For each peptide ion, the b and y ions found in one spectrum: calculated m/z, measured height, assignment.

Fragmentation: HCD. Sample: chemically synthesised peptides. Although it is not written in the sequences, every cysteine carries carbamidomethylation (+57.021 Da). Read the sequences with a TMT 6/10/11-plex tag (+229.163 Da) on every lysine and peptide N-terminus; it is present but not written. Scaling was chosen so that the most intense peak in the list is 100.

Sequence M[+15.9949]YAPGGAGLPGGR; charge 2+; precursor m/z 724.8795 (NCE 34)
	mz 175.119 intens 24 [y(1)]
	mz 232.140 intens 3 [y(2)]
	mz 289.162 intens 3 [y(3)]
	mz 377.206 intens 36 [b(1)]
	mz 386.215 intens 44 [y(4)]
	mz 419.730 intens 4 [y(10) 2+]
	mz 499.299 intens 4 [y(5)]
	mz 540.269 intens 18 [b(2)]
	mz 556.320 intens 6 [y(6)]
	mz 611.306 intens 38 [b(3)]
	mz 627.357 intens 4 [y(7)]
	mz 684.379 intens 20 [y(8)]
	mz 741.400 intens 7 [y(9)]
	mz 838.453 intens 100 [y(10)]
	mz 909.490 intens 26 [y(11)]
	mz 950.460 intens 8 [b(8)]
	mz 1063.544 intens 7 [b(9)]
	mz 1072.553 intens 30 [y(12)]
	mz 1274.640 intens 2 [b(12)]

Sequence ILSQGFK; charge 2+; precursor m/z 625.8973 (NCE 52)
	mz 343.254 intens 100 [b(1)]
	mz 376.276 intens 33 [y(1)]
	mz 456.338 intens 35 [b(2)]
	mz 523.344 intens 8 [y(2)]
	mz 543.370 intens 13 [b(3)]
	mz 580.366 intens 16 [y(3)]
	mz 671.429 intens 5 [b(4)]
	mz 708.424 intens 3 [y(4)]
	mz 728.450 intens 4 [b(5)]
	mz 795.456 intens 5 [y(5)]
	mz 908.540 intens 2 [y(6)]

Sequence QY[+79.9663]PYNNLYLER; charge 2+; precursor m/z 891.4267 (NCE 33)
	mz 175.119 intens 92 [y(1)]
	mz 304.162 intens 18 [y(2)]
	mz 358.229 intens 100 [b(1)]
	mz 417.246 intens 21 [y(3)]
	mz 580.309 intens 20 [y(4)]
	mz 591.301 intens 4 [y(9) 2+]
	mz 601.258 intens 80 [b(2)]
	mz 693.393 intens 15 [y(5)]
	mz 807.436 intens 14 [y(6)]
	mz 861.375 intens 18 [b(4)]
	mz 921.479 intens 9 [y(7)]
	mz 975.417 intens 13 [b(5)]
	mz 1089.460 intens 21 [b(6)]
	mz 1181.595 intens 56 [y(9)]
	mz 1202.544 intens 16 [b(7)]
	mz 1365.608 intens 8 [b(8)]
	mz 1424.625 intens 16 [y(10)]
	mz 1607.734 intens 16 [b(10)]

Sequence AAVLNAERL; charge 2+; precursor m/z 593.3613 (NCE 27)
	mz 288.203 intens 50 [y(2)]
	mz 301.207 intens 30 [b(1)]
	mz 372.244 intens 29 [b(2)]
	mz 471.313 intens 26 [b(3)]
	mz 527.814 intens 100 [b(8) 2+]
	mz 584.397 intens 37 [b(4)]
	mz 698.440 intens 37 [b(5)]
	mz 715.410 intens 24 [y(6)]
	mz 769.477 intens 26 [b(6)]
	mz 885.515 intens 33 [y(8)]
	mz 898.520 intens 56 [b(7)]